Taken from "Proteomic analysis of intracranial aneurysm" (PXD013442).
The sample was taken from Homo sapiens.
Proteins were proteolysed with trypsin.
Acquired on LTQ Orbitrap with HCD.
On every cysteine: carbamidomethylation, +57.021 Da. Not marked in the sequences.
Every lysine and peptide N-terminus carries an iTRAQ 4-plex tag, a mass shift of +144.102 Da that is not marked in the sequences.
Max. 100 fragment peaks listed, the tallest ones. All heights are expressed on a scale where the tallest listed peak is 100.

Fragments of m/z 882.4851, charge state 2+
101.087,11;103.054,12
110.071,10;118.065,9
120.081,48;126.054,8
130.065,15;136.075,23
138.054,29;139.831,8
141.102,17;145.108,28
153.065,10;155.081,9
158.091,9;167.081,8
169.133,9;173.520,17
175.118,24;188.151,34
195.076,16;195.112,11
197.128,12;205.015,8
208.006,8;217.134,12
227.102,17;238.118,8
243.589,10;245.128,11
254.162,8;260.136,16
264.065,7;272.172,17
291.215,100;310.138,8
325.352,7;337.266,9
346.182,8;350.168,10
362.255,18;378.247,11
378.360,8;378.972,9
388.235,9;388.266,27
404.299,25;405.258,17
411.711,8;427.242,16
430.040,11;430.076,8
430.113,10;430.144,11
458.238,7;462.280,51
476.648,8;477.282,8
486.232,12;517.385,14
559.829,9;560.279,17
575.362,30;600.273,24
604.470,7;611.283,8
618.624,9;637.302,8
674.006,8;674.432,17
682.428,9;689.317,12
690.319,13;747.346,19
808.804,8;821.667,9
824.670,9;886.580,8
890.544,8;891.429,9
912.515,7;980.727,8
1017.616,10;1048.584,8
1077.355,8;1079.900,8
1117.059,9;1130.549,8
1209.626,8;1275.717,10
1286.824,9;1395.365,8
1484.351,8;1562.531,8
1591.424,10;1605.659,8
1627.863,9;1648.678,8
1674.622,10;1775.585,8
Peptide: DPENFPFVVLGNK - 99%
Modified residues: only the fixed ones
Elemental formula: C77[13C]6H126N18[15N]2O22
Backbone bonds with an ion: 9 of 12
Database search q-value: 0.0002
Organism: Homo sapiens
Stretches of unproven order: P2-E3, P6-V8
What each peak is: 120.08 imm F, 145.11 whole tag, 260.14 b(1), 291.22 y(1), 388.24 y(2)-NH3, 405.26 y(2), 458.24 a(3), 462.28 y(3), 486.23 b(3), 575.36 y(4), 600.27 b(4), 674.43 y(5), 747.35 b(5), 1017.62 y(8)